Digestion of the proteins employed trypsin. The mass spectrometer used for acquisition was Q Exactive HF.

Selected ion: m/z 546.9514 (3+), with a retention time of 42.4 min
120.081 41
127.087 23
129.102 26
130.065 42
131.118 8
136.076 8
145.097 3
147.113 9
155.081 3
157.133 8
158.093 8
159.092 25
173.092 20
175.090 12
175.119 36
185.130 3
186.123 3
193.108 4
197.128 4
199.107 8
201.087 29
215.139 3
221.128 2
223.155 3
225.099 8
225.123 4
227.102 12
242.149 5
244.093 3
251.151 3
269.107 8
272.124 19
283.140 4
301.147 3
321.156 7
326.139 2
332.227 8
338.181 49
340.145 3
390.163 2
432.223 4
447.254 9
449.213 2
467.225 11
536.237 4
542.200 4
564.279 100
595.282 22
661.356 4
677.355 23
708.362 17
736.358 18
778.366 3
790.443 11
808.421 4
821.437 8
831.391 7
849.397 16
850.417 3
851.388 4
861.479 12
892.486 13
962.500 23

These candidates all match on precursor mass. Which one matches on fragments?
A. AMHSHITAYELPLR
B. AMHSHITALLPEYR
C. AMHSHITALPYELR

Answer: B
Tally of matched b and y ions: 6 for A, 11 for B and 8 for C.

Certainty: 99%
Fragment assignments: [(564.279, "y4"), (338.181, "y2"), (175.119, "y1"), (677.355, "y5"), (962.500, "b9"), (173.092, "int(TA)"), (849.397, "b8"), (227.102, "int(PE)"), (861.479, "y7"), (175.090, "a2"), (790.443, "y6"), (467.225, "y3"), (199.107, "int(PE-CO)"), (158.093, "y1-NH3"), (157.133, "int(AL-CO)"), (225.099, "int(HS)"), (136.076, "imm Y"), (831.391, "b8-H2O"), (321.156, "y2-NH3"), (197.128, "int(IT-H2O)"), (223.155, "int(HI-CO)"), (155.081, "int(TA-H2O)"), (340.145, "b3"), (215.139, "int(IT)"), (185.130, "int(AL)"), (778.366, "b7"), (145.097, "int(TA-CO)"), (251.151, "int(HI)"), (449.213, "y3-H2O"), (390.163, "int(PEY)")]
Further peaks fit a co-eluting peptide: HMGTDWTFDVDGKK (3+), giving y1 147.113, b2 269.107, y3 332.227, y4 447.254, b5 542.200, y7 808.421